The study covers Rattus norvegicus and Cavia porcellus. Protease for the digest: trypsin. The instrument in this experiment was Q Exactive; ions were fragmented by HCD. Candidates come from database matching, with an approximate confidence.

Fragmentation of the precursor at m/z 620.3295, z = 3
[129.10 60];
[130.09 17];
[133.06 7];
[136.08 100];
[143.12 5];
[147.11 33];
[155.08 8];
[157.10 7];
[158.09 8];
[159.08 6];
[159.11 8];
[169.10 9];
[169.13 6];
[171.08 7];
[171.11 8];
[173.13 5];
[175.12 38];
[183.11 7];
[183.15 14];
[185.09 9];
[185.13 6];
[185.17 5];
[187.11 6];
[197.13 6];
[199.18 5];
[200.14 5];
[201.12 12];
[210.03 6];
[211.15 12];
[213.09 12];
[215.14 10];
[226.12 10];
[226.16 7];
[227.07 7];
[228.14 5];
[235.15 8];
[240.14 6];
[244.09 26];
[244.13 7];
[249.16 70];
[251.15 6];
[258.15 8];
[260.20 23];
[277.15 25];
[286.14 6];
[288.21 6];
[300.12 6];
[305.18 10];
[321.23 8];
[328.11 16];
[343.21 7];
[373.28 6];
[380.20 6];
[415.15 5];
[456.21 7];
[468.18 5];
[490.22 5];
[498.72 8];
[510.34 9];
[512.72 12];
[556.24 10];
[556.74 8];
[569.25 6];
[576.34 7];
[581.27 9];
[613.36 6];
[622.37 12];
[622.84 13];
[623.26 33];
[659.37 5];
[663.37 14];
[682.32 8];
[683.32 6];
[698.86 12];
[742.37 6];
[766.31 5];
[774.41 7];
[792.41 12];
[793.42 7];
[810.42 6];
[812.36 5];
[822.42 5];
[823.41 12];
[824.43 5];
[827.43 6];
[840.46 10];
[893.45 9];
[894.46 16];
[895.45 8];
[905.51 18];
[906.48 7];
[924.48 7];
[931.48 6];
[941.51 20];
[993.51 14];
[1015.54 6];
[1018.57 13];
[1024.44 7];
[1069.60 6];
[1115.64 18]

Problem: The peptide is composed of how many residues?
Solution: 16 residues in total.

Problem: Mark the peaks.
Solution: 147.11 [y1+ +K], 260.20 [y2+ +L], 373.28 [y3+ +I], 510.34 [y4+ +H], 840.46 [y7+ +SNE], 941.51 [y8+ +T], 1069.60 [y9+ +K], 698.86 [y12++ +PDD], 742.37 [y13++ +S], 277.15 [b2+ +LY], 129.10 [y1-H2O+], 130.09 [y1-NH3+], 622.37 [y5-NH3+], 924.48 [y8-NH3+], 249.16 [a2+], 300.12 [internal SPD], 328.11 [internal PDD], 380.20 [internal EHI], 415.15 [internal SPDD], 456.21 [internal PDDK], 468.18 [internal SNEH], 136.08 [immonium Y]

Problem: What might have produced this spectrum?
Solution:
#1 LYVSPDDKTSNEHILK | 99%

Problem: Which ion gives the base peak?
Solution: The peak at m/z 136.08 belongs to immonium Y, i.e. the immonium ion of tyrosine.